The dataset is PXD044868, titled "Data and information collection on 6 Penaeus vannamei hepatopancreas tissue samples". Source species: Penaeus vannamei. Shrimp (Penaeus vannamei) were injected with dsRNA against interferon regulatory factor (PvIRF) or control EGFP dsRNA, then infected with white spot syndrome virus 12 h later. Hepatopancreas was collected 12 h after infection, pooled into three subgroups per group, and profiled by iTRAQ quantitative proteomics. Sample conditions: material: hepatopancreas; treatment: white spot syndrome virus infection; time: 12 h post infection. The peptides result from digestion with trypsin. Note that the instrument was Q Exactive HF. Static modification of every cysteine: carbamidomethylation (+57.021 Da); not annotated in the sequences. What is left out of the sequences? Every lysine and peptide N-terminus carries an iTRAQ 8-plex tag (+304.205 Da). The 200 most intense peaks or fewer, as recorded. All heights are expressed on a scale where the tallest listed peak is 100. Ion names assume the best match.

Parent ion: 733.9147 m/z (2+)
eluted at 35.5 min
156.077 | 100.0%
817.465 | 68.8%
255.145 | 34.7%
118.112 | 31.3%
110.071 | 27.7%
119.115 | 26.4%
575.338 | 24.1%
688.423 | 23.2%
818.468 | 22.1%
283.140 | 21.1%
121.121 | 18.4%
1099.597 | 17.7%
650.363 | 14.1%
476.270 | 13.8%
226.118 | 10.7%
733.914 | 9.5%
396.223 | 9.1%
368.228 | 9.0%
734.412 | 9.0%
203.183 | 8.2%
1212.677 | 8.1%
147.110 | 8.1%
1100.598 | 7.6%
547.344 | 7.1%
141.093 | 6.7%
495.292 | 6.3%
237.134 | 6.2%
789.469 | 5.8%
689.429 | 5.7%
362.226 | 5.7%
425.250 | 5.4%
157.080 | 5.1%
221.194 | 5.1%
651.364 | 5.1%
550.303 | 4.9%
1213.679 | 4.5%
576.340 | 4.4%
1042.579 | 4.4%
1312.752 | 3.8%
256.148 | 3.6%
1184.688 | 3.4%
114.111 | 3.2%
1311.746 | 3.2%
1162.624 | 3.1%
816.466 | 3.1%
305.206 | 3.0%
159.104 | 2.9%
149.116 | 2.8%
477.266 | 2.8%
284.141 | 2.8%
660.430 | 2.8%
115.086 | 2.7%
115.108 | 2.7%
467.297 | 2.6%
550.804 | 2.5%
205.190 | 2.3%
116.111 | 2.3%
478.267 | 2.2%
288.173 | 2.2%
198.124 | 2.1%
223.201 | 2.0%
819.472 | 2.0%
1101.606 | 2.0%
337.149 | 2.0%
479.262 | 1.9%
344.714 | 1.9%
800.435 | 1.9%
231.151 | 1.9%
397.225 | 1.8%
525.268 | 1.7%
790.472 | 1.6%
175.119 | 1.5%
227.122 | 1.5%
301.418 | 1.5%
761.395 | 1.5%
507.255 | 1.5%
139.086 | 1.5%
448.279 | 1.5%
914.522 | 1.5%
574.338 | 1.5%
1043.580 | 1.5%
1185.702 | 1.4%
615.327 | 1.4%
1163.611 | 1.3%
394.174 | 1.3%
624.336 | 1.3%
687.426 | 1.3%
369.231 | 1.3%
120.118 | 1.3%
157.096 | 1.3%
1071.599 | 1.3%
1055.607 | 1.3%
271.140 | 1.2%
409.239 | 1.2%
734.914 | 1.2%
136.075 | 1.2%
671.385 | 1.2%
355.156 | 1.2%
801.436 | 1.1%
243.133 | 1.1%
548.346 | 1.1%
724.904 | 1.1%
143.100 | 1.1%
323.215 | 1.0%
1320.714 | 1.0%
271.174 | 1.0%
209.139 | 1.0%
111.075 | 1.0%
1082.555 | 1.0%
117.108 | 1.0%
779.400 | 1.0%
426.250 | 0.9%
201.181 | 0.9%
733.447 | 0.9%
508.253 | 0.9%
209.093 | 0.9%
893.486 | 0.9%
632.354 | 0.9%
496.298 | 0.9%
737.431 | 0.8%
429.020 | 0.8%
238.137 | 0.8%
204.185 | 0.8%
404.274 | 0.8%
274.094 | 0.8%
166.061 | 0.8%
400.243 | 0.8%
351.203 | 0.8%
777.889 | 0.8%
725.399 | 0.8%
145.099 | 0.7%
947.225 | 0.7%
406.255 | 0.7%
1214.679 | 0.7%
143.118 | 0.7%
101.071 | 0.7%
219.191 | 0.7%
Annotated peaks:
* 156.08 = y(1)
* 255.15 = y(2)
* 368.23 = y(3)
* 425.25 = y(4)
* 650.36 = y(6)
* 779.40 = y(7)
* 362.23 = b(1)
* 476.27 = b(2)
* 575.34 = b(3)
* 688.42 = b(4)
* 817.47 = b(5)
* 914.52 = b(6)
* 1042.58 = b(7)
* 1099.60 = b(8)
* 1212.68 = b(9)
* 1311.75 = b(10)
* 237.13 = y(2)-H2O
* 761.40 = y(7)-H2O
* 800.44 = b(5)-NH3
* 1082.56 = b(8)-NH3
* 448.28 = a(2)
* 547.34 = a(3)
* 660.43 = a(4)
* 789.47 = a(5)
* 1071.60 = a(8)
* 1184.69 = a(9)
* 724.90 = precursor-H2O++
* 733.91 = precursor++
* 198.12 = internal PQ-CO
* 226.12 = internal PQ
* 243.13 = internal LE
* 283.14 = internal PQG
* 337.15 = internal EPQ-H2O
* 355.16 = internal EPQ
* 396.22 = internal PQGI
* 495.29 = internal PQGIV
* 101.07 = Q immonium
* 110.07 = H immonium
* 114.11 = tag reporter
* 115.11 = tag reporter
* 116.11 = tag reporter
* 117.11 = tag reporter
* 118.11 = tag reporter
* 119.12 = tag reporter
* 120.12 = tag reporter
* 121.12 = tag reporter
* 111.08 = H immonium 13C
* 157.08 = y(1) 13C
* 227.12 = internal PQ 13C
* 238.14 = y(2)-H2O 13C
* 256.15 = y(2) 13C
* 284.14 = internal PQG 13C
* 369.23 = y(3) 13C
* 397.23 = internal PQGI 13C
* 426.25 = y(4) 13C
* 496.30 = internal PQGIV 13C
* 548.35 = a(3) 13C
* 576.34 = b(3) 13C
* 651.36 = y(6) 13C
* 689.43 = b(4) 13C
* 734.41 = precursor++ 13C
* 734.91 = precursor++ 13C2
* 790.47 = a(5) 13C
* 801.44 = b(5)-NH3 13C
* 818.47 = b(5) 13C
* 819.47 = b(5) 13C2
* 1043.58 = b(7) 13C
* 1100.60 = b(8) 13C
* 1101.61 = b(8) 13C2
* 1185.70 = a(9) 13C
* 1213.68 = b(9) 13C
* 1214.68 = b(9) 13C2
* 1312.75 = b(10) 13C
Candidate sequences: {"GNVLEPQGIVH": "very high"}
Mods: only the fixed ones | Calculated monoisotopic mass: 1465.8196 Da | Mass error: -3.2 ppm | Intensity explained: 84% | Measured neutral mass: 1465.815 Da